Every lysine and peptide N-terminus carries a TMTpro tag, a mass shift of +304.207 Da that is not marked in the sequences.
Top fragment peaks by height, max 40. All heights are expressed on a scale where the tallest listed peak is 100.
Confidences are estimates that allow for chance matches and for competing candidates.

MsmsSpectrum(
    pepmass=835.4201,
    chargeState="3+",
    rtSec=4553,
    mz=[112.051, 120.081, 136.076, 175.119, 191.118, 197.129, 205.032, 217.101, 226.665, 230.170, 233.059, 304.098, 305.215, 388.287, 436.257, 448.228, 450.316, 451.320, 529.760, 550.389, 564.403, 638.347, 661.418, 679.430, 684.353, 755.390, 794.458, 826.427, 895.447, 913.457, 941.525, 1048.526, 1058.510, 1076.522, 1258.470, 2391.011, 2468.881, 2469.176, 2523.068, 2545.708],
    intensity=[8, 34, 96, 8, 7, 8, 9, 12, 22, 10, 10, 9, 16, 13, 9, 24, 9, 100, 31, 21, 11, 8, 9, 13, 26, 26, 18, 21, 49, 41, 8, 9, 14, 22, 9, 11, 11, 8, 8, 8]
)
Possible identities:
#1 TYDAASYICEAAFDEVK	99%
Bond coverage: 10 of 16; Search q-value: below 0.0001; Neutral mass: 2503.238 Da; Order not shown by the fragments: T1-D3, I8-A12
Marked peaks: imm(F) 120.081, imm(Y) 136.076, internal-IC 217.101, internal-CE 233.059, internal-CEA 304.098, tag ion 305.215, y1 451.320, y2 550.389, y3-H2O 661.418, y3 679.430, b3 684.353, b4 755.390, y4 794.458, b5 826.427, b6-H2O 895.447, b6 913.457, y5 941.525, a7 1048.526, b7-H2O 1058.510, b7 1076.522

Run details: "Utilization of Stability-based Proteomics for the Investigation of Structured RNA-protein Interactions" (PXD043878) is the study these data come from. Organism(s): Homo sapiens. Experimental condition: strain: LNCaP; material: nuclear lysate. The peptides result from digestion with trypsin. Acquisition details: instrument Orbitrap Exploris 480, fragmentation HCD.